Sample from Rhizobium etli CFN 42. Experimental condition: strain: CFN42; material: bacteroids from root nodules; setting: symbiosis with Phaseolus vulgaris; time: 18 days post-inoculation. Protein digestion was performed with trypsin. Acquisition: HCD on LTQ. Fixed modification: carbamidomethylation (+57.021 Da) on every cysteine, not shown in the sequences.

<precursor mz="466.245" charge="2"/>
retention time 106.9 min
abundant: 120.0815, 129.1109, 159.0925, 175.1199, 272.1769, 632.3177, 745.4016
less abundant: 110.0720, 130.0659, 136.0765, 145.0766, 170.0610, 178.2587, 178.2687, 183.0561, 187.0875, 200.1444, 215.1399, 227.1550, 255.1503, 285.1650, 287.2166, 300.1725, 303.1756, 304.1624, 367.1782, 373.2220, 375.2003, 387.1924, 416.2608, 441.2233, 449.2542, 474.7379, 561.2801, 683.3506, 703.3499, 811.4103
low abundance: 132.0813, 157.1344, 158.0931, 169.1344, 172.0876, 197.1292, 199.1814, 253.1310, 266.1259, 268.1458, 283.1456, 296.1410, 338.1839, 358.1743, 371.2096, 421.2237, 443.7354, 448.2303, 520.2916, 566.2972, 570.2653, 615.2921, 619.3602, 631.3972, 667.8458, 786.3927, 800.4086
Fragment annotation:
- y1-NH3, 158.09
- immonium W, 159.09
- y1, 175.12
- a2, 272.18
- b2, 300.17
- y2, 304.16
- y3-NH3, 358.17
- b3, 371.21
- y3, 375.20
- y4, 561.28
- y5-NH3, 615.29
- y5, 632.32
- y6, 745.40
Putative IDs:
  WLAWAER: almost certain
Chemical formula: C45H62N12O10 | Cleavages seen: 6 of 6 | From protein: Exopolysaccharide biosynthesis protein (RHE_CH03684, Q2K3Z7) | Location: 148-154 | Precursor neutral mass: 930.475 Da | Residues the ladder does not order: none